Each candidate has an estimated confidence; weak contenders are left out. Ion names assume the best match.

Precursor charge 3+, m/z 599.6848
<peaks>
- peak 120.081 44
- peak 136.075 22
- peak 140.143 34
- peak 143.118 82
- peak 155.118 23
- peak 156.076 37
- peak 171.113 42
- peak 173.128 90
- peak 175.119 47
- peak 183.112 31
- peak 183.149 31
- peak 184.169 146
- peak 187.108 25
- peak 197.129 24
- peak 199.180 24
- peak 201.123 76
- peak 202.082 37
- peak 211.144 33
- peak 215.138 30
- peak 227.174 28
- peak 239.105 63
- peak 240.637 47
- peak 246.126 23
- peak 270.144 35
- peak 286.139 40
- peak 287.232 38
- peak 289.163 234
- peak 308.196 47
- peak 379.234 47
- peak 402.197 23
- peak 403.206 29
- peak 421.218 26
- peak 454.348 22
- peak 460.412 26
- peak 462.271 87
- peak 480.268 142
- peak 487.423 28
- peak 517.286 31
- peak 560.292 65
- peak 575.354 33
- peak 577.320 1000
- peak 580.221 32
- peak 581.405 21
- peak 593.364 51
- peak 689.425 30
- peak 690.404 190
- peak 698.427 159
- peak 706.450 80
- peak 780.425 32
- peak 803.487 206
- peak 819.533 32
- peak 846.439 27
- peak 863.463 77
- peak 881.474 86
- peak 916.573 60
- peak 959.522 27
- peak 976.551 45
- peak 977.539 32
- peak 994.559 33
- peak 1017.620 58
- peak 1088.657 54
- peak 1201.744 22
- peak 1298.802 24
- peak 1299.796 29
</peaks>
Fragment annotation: a2 (173.13), y1 (175.12), b2-H2O (183.11), internal PL-CO (183.15), internal TI-H2O (197.13), internal IL-CO (199.18), b2 (201.12), internal SN (202.08), internal PL (211.14), internal TI (215.14), internal IL (227.17), y4++ (240.64), b3-H2O (270.14), y5++ (289.16), internal PPL (308.20), internal PPLA (379.23), b4 (402.20), internal PPHA (403.21), y4 (480.27), y5-NH3 (560.29), y5 (577.32), internal PPLATI (593.36), y13-H2O++ (689.43), y6 (690.40), y13++ (698.43), b8 (780.43), y7 (803.49), b9-H2O (863.46), b9 (881.47), y8 (916.57), b10-H2O (976.55), b10-NH3 (977.54), b10 (994.56), y9 (1017.62), y10 (1088.66), y11 (1201.74), y12 (1298.80), y12 isotope (1299.80)
Candidate sequences:
1. LSSNPPLATILIPPHAR - 99%
Modifications: none
Elemental formula: C82H137N23O22
Calculated monoisotopic mass: 1796.0309 Da
Backbone bonds with an ion: 12 of 16
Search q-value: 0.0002
Observed mass: 1796.033 Da
Termini: one end was not made by the enzyme
Stretches of unproven order: L1-S2, S3-N4, P14-A16

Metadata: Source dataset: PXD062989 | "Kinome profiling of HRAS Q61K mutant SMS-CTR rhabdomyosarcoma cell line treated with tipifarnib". The sample under study is from Homo sapiens. Experimental condition: strain: SMS-CTR; material: rhabdomyosarcoma cell line; genotype: HRAS Q61K mutant; extract: multiplexed kinase inhibitor bead enrichment. Cleaved with trypsin. Instrument: Q Exactive HF, HCD.